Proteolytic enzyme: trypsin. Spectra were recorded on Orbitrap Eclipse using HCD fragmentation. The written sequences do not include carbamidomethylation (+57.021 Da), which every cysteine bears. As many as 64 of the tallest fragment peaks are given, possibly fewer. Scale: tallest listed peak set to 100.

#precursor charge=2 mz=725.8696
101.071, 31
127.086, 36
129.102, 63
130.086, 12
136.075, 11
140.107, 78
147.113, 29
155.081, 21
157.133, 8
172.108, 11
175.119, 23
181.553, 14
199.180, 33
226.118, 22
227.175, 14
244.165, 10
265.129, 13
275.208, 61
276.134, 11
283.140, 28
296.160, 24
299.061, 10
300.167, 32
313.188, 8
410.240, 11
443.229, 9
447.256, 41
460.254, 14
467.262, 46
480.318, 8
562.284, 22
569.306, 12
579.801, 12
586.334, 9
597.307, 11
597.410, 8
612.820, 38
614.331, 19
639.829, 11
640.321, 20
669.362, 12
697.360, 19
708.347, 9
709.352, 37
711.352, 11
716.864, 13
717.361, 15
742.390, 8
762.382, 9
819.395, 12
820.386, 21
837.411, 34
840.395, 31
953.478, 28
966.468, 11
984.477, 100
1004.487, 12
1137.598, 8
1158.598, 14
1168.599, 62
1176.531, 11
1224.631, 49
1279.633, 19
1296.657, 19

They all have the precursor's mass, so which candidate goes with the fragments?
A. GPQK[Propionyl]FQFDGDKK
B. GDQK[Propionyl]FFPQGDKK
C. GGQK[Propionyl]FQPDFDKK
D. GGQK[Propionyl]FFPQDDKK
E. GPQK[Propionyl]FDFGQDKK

A. Per candidate, the matched b and y ions number 17 for A, 6 for B, 4 for C, 4 for D and 12 for E.

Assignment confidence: 0.90
Ion assignments:
- immonium Q, 101.071
- a2, 127.086
- y1-H2O, 129.102
- y1-NH3, 130.086
- y1, 147.113
- b2, 155.081
- internal-PQ, 226.118
- b3-H2O, 265.129
- y2, 275.208
- internal-FQ, 276.134
- b3, 283.140
- internal-QK[Propionyl], 313.188
- internal-PQK[Propionyl], 410.240
- y4, 447.256
- internal-QK[Propionyl]F, 460.254
- b4, 467.262
- y5, 562.284
- a5, 586.334
- b5-NH3, 597.307
- b5, 614.331
- y10-H2O^2, 639.829
- y10-NH3^2, 640.321
- y11^2, 697.360
- y6, 709.352
- parent-H2O^2, 716.864
- parent-NH3^2, 717.361
- b6, 742.390
- y7-H2O, 819.395
- y7-NH3, 820.386
- y7, 837.411
- y8-H2O, 966.468
- y8, 984.477
- b8, 1004.487
- y9, 1168.599
- b10, 1176.531
- y10-NH3, 1279.633
- y10, 1296.657